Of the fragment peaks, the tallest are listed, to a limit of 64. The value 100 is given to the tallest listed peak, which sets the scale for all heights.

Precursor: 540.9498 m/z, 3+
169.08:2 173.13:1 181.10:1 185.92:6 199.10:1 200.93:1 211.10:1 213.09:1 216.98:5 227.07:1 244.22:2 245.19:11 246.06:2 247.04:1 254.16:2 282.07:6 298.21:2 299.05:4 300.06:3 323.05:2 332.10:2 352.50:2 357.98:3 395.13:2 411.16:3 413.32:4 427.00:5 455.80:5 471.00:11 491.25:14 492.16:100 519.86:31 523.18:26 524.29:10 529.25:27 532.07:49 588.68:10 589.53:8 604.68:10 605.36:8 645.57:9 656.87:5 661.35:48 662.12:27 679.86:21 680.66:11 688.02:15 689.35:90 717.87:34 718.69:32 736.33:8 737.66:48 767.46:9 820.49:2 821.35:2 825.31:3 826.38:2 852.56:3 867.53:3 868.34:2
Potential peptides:
  FPSLLTHNENM(ox)VAK(+4) (0.99)
Mods: oxidation on M11 and a SILAC label on K14
Formula: C71H109[2H]4N19O22S
Cleavages seen: 8 of 13
Organism: Homo sapiens
Neutral mass: 1619.828 Da
Interpreted peaks: 492.16 y(13) 3+, 689.35 y(12) 2+, 532.07 y(9) 2+, 737.66 y(13) 2+, 523.18 y(9)-H2O 2+, 679.86 y(12)-H2O 2+, 245.19 b(2), 588.68 y(10) 2+, 645.57 y(11) 2+, 736.33 b(13) 2+, 455.80 b(8) 2+, 413.32 y(7) 2+, 825.31 y(7), 826.38 y(7) 13C

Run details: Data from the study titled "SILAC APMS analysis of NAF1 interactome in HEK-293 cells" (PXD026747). Biological source: Homo sapiens. Recorded for this sample: strain: Flp-In T-REx 293; material: cells; time: 3 h induction. Proteins were subjected to digestion with trypsin. The spectra were recorded on LTQ Orbitrap Elite. Fragment m/z values are accurate only to about 0.5.